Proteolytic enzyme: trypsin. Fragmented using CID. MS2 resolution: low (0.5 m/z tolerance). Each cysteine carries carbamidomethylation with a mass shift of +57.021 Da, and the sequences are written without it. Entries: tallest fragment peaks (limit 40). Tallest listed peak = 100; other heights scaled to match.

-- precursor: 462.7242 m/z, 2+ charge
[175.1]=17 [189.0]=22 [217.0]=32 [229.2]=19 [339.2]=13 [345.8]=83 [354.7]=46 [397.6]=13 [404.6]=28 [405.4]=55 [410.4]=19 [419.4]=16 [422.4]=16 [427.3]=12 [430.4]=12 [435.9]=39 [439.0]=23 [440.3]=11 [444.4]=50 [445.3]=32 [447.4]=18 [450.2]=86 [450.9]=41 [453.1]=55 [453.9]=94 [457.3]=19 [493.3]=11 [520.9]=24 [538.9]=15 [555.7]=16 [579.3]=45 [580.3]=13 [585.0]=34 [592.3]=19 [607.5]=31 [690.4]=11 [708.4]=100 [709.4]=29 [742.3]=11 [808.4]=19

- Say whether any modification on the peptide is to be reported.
  No.

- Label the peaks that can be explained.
  175.1 y1 | 450.2 y3 | 579.3 y4 | 708.4 y5 | 354.7 y5^2+ | 419.4 y6^2+ | 217.0 b2 | 690.4 y5-H2O | 189.0 a2 | 453.9 precursor-H2O^2+ | 580.3 y4 13C | 709.4 y5 13C

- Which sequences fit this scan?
  - SEEEFKR (99%)